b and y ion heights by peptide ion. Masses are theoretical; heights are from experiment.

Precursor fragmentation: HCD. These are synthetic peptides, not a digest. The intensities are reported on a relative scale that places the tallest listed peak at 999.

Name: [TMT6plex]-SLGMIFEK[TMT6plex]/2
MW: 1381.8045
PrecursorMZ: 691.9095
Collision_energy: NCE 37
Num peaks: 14
317.202 819 b1
376.276 709 y1
430.286 390 b2
487.308 609 b3
505.318 420 y2
618.348 999 b4
652.387 849 y3
731.432 739 b5
765.471 400 y4
878.501 360 b6
896.511 180 y5
953.533 559 y6
1007.543 330 b7
1066.617 290 y7

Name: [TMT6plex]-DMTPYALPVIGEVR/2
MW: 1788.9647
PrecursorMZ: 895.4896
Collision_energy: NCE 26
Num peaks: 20
175.119 200 y1
274.187 400 y2
345.197 350 b1
460.251 60 y4
476.238 300 b2
573.336 30 y5
577.285 999 b3
769.457 290 y7
837.401 80 b5
882.541 110 y8
908.439 170 b6
953.578 80 y9
1021.523 370 b7
1213.694 599 y11
1217.644 40 b9
1314.742 120 y12
1330.728 50 b10
1445.782 100 y13
1516.792 100 b12
1615.860 40 b13

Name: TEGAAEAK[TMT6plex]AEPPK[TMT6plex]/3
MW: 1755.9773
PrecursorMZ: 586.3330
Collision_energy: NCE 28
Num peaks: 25
231.098 150 b2
237.168 30 y2++
285.694 370 y3++
288.119 110 b3
359.156 80 b4
376.276 180 y1
430.193 40 b5
473.328 130 y2
494.269 130 b8++
529.788 110 b9++
559.236 20 b6
564.363 100 y6++
570.381 999 y3
594.309 180 b10++
599.882 150 y7++
630.273 20 b7
642.835 10 b11++
664.403 130 y8++
699.424 60 y4
699.922 170 y9++
735.440 40 y10++
763.951 260 y11++
770.461 60 y5
828.472 20 y12++
1187.611 50 b10

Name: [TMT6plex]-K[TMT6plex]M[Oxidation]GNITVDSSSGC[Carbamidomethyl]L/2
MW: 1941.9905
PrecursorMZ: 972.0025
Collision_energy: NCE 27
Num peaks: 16
292.133 150 y2
436.186 60 y4
587.428 100 b1
609.868 200 b7++
610.250 120 y6
667.381 999 b8++
710.897 170 b9++
725.277 120 y7
754.413 220 b10++
797.929 320 b11++
826.440 220 b12++
906.455 599 b13++
925.393 70 y9
1018.612 90 b5
1119.660 80 b6
1218.728 130 b7

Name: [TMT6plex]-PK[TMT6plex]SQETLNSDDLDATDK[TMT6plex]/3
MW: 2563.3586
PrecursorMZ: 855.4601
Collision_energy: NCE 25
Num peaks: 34
342.744 51 b2++
376.276 669 y1
386.260 41 b3++
450.289 93 b4++
491.303 237 y2
514.811 247 b5++
565.335 237 b6++
592.350 433 y3
621.877 525 b7++
661.817 31 y10++
663.387 731 y4
678.898 587 b8++
684.481 21 b2
722.414 247 b9++
768.883 21 y12++
778.414 577 y5
779.927 690 b10++
837.441 999 b11++
891.498 402 y6
893.983 577 b12++
951.496 947 b13++
987.015 360 b14++
1006.525 350 y7
1028.614 51 b5
1037.539 155 b15++
1095.052 433 b16++
1121.552 175 y8
1129.662 41 b6
1208.584 185 y9
1242.746 72 b7
1322.627 175 y10
1356.789 31 b8
1435.711 41 y11
1536.759 41 y12

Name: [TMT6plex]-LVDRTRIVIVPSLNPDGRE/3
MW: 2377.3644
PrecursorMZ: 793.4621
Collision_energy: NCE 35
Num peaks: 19
148.060 90 y1
287.135 50 y5++
343.254 120 b1
344.156 30 y6++
361.183 999 y3
442.323 40 b2
485.803 100 b6++
557.350 280 b3
573.263 70 y5
591.880 80 b8++
648.422 130 b9++
687.306 30 y6
697.956 130 b10++
789.998 60 b12++
833.468 50 y15++
903.562 170 b14++
911.518 140 y16++
984.474 240 y9
1009.602 410 b16++

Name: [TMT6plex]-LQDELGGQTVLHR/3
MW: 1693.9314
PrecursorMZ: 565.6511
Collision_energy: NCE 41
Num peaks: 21
156.593 20 y2++
175.119 380 y1
213.135 20 y3++
262.669 10 y4++
312.178 200 y2
343.254 260 b1
425.262 290 y3
434.243 10 y8++
471.313 260 b2
524.330 190 y4
586.340 999 b3
625.378 310 y5
715.382 849 b4
753.437 50 y6
810.458 100 y7
828.466 120 b5
867.480 280 y8
885.488 80 b6
942.509 60 b7
980.564 30 y9
1070.568 20 b8

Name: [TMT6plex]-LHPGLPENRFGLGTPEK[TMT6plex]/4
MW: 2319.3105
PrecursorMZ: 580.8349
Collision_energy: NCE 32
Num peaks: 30
240.660 110 b2++
289.187 100 b3++
301.689 310 y3++
317.697 649 b4++
343.254 400 b1
374.239 70 b5++
376.276 320 y1
480.313 989 b2
505.318 270 y2
539.311 20 y8++
602.371 480 y3
614.342 10 y15+++
617.361 10 y9++
622.359 10 b9++
634.387 130 b4
674.383 160 y10++
703.419 30 y4
724.404 20 b11++
738.904 80 y11++
747.471 100 b5
760.440 60 y5
780.946 20 b12++
787.430 999 y12++
809.457 80 b13++
843.972 60 y13++
859.981 30 b14++
872.483 140 y14++
921.010 30 y15++
930.546 30 y7
1077.614 30 y8